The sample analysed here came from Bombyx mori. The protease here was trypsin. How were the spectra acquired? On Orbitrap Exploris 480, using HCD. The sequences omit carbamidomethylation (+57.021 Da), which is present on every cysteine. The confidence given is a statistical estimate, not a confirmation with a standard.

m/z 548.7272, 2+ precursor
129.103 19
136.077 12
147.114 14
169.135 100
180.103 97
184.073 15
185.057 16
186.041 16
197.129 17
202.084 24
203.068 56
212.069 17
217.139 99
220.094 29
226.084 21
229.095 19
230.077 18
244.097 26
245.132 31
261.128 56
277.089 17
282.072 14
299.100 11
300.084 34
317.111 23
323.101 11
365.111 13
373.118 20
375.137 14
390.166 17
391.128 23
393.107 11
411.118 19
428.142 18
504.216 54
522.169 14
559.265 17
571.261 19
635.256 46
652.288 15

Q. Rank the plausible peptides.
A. LM(+15.99)ENMQNNS, confident

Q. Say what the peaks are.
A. b_2-CH4SO at 197.13; y_2-H2O at 202.08; y_2-NH3 at 203.07; y_2 at 220.09; b_2 at 261.13; y_3-NH3 at 317.11; internal M(+15.99)EN-H2O at 373.12; internal ENM at 375.14; internal M(+15.99)EN at 391.13; b_4 at 504.22; internal M(+15.99)ENM at 522.17; b_5-CH4SO at 571.26; b_5 at 635.26

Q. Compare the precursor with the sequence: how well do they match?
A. Against the calculated m/z of 548.7235, the error is +6.7 ppm.

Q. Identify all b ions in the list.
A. b2, b4 and b5.

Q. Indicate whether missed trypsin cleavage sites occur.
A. No site was missed.